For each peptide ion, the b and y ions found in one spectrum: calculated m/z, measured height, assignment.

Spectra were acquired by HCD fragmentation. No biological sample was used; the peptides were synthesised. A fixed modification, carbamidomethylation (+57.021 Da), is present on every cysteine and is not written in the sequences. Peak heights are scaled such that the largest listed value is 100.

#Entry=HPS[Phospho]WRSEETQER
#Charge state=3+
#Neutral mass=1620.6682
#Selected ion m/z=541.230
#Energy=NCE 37
MZ RA Annotation
175.119 65 y1
235.119 100 b2
432.220 9 y3
517.747 6 y8^2
533.268 29 y4
610.786 64 y9^2
662.310 24 y5
791.353 13 y6
878.385 42 y7

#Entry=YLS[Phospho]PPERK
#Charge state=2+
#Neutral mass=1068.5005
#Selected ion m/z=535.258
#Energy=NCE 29
MZ RA Annotation
147.113 6 y1
265.158 2 y4^2
277.155 16 b2
303.214 5 y2
313.685 28 y5^2
397.184 8 y6^2
432.257 2 y3
444.153 28 b3
453.726 1 y7^2
529.309 20 y4
626.362 100 y5
793.360 17 y6
906.444 2 y7

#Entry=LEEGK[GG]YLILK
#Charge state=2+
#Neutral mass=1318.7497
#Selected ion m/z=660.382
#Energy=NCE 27
MZ RA Annotation
147.113 37 y1
243.134 100 b2
260.197 56 y2
372.177 19 b3
373.281 25 y3
429.198 7 b4
446.287 2 y6^2
474.245 2 b7^2
474.797 6 y7^2
486.365 16 y4
539.319 41 y8^2
603.840 45 y9^2
649.428 35 y5
671.336 12 b5
834.399 7 b6
891.566 10 y6
947.483 18 b7
948.588 51 y7
1060.567 26 b8
1077.630 89 y8
1173.651 13 b9
1206.673 13 y9

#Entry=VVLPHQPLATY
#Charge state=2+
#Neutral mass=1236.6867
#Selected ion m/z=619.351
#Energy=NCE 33
MZ RA Annotation
182.081 89 y1
199.144 100 b2
283.129 99 y2
312.228 10 b3
337.703 6 b6^2
354.166 4 y3
386.229 3 b7^2
409.281 1 b4
442.771 3 b8^2
528.814 1 b10^2
564.303 19 y5
674.398 48 b6
692.361 5 y6
771.451 4 b7
829.420 11 y7
884.535 19 b8
926.473 27 y8
955.572 33 b9
1039.557 19 y9
1056.620 5 b10
1138.625 3 y10